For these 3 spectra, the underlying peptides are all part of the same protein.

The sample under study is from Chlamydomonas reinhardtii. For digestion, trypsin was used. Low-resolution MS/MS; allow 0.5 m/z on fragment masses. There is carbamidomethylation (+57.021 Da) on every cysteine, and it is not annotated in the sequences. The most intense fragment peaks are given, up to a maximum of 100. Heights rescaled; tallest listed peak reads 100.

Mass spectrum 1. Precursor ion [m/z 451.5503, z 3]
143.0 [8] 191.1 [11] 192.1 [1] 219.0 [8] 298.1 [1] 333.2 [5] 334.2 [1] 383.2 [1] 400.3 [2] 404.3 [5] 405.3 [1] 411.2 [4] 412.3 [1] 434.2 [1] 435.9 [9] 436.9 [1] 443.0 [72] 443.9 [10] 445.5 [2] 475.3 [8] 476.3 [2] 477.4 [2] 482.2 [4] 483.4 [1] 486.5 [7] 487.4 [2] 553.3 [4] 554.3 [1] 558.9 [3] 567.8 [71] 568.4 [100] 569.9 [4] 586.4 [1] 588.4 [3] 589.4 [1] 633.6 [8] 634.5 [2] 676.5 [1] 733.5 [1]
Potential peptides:
1) SMYTHFWPGVK 0.99
Marked peaks: 567.8 -> y9^2; 191.1 -> a2; 435.9 -> y7^2; 219.0 -> b2; 633.6 -> y10^2; 486.5 -> y8^2; 558.9 -> y9-18^2; 400.3 -> y4

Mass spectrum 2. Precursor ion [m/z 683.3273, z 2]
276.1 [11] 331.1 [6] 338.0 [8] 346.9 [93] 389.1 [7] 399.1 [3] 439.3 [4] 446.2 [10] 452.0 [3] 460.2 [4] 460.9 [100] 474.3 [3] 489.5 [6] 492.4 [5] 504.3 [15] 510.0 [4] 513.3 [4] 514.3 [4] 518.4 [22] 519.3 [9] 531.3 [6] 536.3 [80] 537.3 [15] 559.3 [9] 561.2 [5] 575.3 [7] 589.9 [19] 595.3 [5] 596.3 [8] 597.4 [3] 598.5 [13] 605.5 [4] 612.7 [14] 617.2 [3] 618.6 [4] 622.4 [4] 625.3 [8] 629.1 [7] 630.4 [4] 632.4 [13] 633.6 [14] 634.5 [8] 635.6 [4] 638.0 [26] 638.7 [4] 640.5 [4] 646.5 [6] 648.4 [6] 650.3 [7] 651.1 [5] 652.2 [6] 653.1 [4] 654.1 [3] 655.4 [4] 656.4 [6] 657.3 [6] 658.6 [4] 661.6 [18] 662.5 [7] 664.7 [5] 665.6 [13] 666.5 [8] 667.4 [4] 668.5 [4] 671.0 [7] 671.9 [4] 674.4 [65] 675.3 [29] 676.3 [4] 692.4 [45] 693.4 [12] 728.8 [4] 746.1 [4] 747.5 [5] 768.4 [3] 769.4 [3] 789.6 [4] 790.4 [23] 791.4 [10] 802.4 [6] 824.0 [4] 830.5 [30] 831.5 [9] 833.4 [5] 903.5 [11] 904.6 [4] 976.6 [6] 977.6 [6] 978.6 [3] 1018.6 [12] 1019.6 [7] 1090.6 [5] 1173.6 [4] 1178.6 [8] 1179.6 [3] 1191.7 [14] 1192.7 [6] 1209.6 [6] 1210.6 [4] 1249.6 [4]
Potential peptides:
1) VACDIDRPYTR 0.99
Marked peaks: 460.9 -> y7^2; 346.9 -> y5^2; 536.3 -> y4; 692.4 -> y5; 830.5 -> b7; 790.4 -> y6-17; 518.4 -> y8^2; 537.3 -> y4 isotope; 1191.7 -> b10; 598.5 -> y9^2; 1018.6 -> y8-17; 693.4 -> y5 isotope; 276.1 -> y2; 903.5 -> y7-17; 446.2 -> b4; 791.4 -> y6-17 isotope; 831.5 -> b7 isotope; 559.3 -> b5; 1019.6 -> y8-17 isotope; 531.3 -> a5; 1192.7 -> b10 isotope; 331.1 -> b3; 656.4 -> b6-18; 1090.6 -> b9; 439.3 -> y3; 1249.6 -> y10-17; 904.6 -> y7-17 isotope; 1173.6 -> b10-18

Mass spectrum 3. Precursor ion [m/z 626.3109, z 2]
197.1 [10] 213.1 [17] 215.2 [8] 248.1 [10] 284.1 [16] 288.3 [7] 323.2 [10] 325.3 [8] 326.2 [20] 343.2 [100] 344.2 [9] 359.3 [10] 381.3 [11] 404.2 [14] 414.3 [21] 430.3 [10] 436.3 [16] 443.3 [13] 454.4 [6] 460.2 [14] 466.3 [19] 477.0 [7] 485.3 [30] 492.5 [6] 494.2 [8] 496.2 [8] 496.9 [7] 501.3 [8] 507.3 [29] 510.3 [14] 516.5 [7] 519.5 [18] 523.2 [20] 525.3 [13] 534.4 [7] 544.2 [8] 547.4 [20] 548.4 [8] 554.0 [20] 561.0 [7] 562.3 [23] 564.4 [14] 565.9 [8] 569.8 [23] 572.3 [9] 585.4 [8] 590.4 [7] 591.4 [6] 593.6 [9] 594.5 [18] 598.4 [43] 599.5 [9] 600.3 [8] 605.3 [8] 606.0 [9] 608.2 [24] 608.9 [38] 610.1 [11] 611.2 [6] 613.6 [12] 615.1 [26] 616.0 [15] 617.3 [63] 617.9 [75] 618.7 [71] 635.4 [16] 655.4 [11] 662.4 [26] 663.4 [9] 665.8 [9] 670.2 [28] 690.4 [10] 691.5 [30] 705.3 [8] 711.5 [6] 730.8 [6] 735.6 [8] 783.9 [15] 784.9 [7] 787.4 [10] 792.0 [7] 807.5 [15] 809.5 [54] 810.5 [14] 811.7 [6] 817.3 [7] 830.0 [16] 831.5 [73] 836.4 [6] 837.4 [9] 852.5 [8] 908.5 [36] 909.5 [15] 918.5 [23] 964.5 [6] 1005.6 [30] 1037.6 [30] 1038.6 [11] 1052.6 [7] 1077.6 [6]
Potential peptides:
1) LTEVM(+15.99)DSTALR 0.99
Marked peaks: 617.3 -> prec-18^2; 809.5 -> y7; 908.5 -> y8; 1037.6 -> y9; 662.4 -> y6; 326.2 -> b3-18; 547.4 -> y5; 519.5 -> y9^2; 909.5 -> y8 isotope; 460.2 -> y4; 810.5 -> y7 isotope; 443.3 -> b4; 1038.6 -> y9 isotope; 359.3 -> y3; 197.1 -> b2-18; 663.4 -> y6 isotope; 572.3 -> b5-18; 215.2 -> b2; 548.4 -> y5 isotope; 590.4 -> b5; 288.3 -> y2; 1077.6 -> b10; 964.5 -> b9

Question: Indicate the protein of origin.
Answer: Uncharacterized protein (CHLRE_09g391282v5, A0A2K3DE62).

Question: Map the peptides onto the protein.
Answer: VACDIDRPYTR (101-111), SMYTHFWPGVK (240-250), LTEVMDSTALR (445-455).

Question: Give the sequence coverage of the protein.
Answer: 7% of the sequence (33 out of 473 residues).